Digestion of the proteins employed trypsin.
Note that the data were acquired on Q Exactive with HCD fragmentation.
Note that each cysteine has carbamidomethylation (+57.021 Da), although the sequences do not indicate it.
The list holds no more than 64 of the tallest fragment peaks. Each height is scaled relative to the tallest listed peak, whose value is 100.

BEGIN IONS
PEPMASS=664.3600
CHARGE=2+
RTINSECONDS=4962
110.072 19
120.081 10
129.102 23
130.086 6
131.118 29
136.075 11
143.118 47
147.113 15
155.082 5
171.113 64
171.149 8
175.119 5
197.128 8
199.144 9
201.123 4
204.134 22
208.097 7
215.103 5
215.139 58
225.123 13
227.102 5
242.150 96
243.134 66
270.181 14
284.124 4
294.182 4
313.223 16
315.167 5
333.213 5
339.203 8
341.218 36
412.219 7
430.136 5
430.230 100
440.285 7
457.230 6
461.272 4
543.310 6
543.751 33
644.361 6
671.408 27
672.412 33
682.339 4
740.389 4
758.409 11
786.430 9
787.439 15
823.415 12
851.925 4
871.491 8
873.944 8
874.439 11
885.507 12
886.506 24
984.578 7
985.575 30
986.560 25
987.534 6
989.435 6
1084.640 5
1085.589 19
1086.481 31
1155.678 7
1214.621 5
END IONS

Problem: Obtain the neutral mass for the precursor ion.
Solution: 1326.705 Da, i.e. (m/z − 1.00728) × 2.

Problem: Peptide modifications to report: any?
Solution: No, none to report.

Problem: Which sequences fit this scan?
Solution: IEVDLNTIPEGK, probability 99%

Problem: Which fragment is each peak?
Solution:
* 129.10 = y(1)-H2O
* 130.09 = y(1)-NH3
* 147.11 = y(1)
* 204.13 = y(2)
* 215.14 = a(2)
* 225.12 = b(2)-H2O
* 243.13 = b(2)
* 284.12 = int. PEG
* 315.17 = y(3)-H2O
* 412.22 = y(4)-H2O
* 430.23 = y(4)
* 457.23 = b(4)
* 543.31 = y(5)
* 644.36 = y(6)
* 740.39 = y(7)-H2O
* 758.41 = y(7)
* 871.49 = y(8)
* 1085.59 = y(10)
* 1214.62 = y(11)